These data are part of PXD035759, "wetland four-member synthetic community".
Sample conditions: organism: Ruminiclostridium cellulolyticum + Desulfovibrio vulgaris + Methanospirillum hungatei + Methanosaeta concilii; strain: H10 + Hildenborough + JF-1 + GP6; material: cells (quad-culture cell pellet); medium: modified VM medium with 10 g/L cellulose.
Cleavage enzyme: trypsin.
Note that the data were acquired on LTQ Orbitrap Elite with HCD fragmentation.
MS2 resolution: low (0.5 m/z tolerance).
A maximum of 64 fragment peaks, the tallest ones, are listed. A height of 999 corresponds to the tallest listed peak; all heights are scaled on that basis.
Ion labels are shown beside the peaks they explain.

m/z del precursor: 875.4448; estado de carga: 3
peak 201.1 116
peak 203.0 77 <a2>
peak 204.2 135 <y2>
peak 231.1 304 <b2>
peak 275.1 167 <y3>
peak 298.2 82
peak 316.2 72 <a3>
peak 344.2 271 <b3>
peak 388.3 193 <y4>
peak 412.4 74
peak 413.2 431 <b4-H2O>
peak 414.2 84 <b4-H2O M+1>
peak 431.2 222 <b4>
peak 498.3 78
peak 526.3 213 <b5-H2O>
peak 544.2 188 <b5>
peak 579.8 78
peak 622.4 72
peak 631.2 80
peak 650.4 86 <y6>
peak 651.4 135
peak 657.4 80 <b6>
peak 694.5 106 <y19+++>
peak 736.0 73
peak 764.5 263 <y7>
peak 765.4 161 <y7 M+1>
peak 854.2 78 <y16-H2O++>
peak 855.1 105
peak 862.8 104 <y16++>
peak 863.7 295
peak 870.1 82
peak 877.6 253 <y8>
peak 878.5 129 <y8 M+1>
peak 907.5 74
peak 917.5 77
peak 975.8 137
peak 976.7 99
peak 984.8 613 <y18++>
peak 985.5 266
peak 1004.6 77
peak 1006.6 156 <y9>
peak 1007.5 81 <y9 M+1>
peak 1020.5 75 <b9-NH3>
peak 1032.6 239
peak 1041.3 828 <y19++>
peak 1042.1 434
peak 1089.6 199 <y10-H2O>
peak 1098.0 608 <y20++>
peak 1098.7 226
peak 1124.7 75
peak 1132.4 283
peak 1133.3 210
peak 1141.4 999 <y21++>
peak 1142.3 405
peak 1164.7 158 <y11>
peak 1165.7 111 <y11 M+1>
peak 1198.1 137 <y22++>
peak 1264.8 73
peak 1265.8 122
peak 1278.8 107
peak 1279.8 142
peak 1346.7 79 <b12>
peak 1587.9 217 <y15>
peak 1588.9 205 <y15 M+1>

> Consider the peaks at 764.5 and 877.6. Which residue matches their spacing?
The spacing of 113.1 matches leucine or isoleucine (L/I), whose residue mass is 113.1.

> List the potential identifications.
DDLSLLNEHPVINGTEINFDIAGK
ID confidence: 99%